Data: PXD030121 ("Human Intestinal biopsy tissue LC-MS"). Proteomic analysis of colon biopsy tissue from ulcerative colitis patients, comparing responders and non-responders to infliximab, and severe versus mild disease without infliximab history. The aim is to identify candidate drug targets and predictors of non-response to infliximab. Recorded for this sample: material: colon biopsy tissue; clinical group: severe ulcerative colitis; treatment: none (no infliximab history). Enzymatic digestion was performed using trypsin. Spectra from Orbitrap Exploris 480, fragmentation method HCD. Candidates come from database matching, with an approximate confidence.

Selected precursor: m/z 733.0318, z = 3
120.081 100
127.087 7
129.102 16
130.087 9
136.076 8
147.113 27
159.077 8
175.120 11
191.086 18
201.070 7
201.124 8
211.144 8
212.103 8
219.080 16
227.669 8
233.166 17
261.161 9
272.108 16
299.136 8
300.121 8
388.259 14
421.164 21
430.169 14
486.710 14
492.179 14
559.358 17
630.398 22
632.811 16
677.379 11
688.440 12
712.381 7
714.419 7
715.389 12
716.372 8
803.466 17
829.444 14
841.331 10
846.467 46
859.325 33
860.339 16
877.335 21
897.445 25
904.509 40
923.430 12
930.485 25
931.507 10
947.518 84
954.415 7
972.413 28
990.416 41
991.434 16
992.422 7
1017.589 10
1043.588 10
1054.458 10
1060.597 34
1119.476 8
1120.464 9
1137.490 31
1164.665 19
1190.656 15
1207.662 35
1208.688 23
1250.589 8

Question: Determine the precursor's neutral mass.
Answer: 2196.074 Da, obtained as 3 × (m/z − 1.00728).

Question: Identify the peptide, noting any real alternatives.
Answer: MSASDPNSSIFLTDTAK(+43.01)QIK
Estimated confidence: 90%
Could also be: none found

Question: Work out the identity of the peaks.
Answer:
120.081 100 immonium F
127.087 7 ?
129.102 16 y1-18
130.087 9 y1-17
136.076 8 ?
147.113 27 y1
159.077 8 int. SA
175.120 11 ?
191.086 18 a2
201.070 7 b2-18
201.124 8 int. SI
211.144 8 ?
212.103 8 int. PN
219.080 16 b2
227.669 8 ?
233.166 17 int. IF-28
261.161 9 int. IF
272.108 16 b3-18
299.136 8 int. PNS
300.121 8 int. SDP
388.259 14 y3
421.164 21 ?
430.169 14 ?
486.710 14 ?
492.179 14 b5
559.358 17 y4
630.398 22 y5
632.811 16 ?
677.379 11 ?
688.440 12 ?
712.381 7 ?
714.419 7 y6-17
715.389 12 ?
716.372 8 ?
803.466 17 ?
829.444 14 y7-17
841.331 10 ?
846.467 46 y7
859.325 33 b9-18
860.339 16 ?
877.335 21 b9
897.445 25 ?
904.509 40 ?
923.430 12 ?
930.485 25 y8-17
931.507 10 ?
947.518 84 y8
954.415 7 ?
972.413 28 b10-18
990.416 41 b10
991.434 16 ?
992.422 7 ?
1017.589 10 ?
1043.588 10 y9-17
1054.458 10 ?
1060.597 34 y9
1119.476 8 b11-18
1120.464 9 b11-17
1137.490 31 b11
1164.665 19 ?
1190.656 15 y10-17
1207.662 35 y10
1208.688 23 ?
1250.589 8 b12

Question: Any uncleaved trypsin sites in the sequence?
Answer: It has none.

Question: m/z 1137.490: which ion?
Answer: The peak at m/z 1137.490 is the ion b11, which here means the first 11 residues (MSASDPNSSIF), charge 1+.

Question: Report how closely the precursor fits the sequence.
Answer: The expected m/z is 733.0317, making the error +0.1 ppm.

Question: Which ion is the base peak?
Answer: m/z 120.081 is assigned as immonium F, that is, the immonium ion of phenylalanine.